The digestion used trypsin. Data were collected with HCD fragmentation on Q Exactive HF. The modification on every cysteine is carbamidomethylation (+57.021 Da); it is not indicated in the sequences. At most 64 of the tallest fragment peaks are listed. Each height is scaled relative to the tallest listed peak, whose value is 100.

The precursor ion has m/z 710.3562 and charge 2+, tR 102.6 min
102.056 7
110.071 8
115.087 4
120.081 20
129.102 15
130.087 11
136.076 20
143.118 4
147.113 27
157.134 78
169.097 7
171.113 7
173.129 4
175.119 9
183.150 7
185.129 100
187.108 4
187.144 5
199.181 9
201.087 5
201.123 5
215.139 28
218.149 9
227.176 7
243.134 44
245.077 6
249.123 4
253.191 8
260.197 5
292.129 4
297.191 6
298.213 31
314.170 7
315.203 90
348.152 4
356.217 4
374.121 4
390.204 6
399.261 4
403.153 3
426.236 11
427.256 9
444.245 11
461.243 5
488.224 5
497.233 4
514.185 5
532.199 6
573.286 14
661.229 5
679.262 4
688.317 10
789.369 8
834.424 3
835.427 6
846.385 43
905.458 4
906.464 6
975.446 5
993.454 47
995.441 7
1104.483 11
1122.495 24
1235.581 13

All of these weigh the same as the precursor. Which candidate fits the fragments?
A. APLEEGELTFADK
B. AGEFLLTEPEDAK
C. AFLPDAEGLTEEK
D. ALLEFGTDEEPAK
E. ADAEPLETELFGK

ALLEFGTDEEPAK, labeled D.

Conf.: confident
Fragment matches: {"102.056": "immonium E", "120.081": "immonium F", "129.102": "y_1-H2O", "130.087": "y_1-NH3", "147.113": "y_1", "157.134": "a_2", "169.097": "int(PA)", "185.129": "b_2", "199.181": "int(LL-CO)", "201.123": "y_2-NH3", "215.139": "int(LE-CO)", "218.149": "y_2", "227.176": "int(LL)", "243.134": "int(LE)", "245.077": "int(DE)", "297.191": "y_3-H2O", "298.213": "b_3", "315.203": "y_3", "356.217": "int(LLE)", "374.121": "int(DEE)", "390.204": "int(LEF)", "399.261": "a_4", "426.236": "y_4-H2O", "427.256": "b_4", "444.245": "y_4", "488.224": "y_9-H2O^2+", "497.233": "y_9^2+", "573.286": "y_5", "688.317": "y_6", "789.369": "y_7", "846.385": "y_8", "975.446": "y_9-H2O", "993.454": "y_9", "1104.483": "y_10-H2O", "1122.495": "y_10", "1235.581": "y_11"}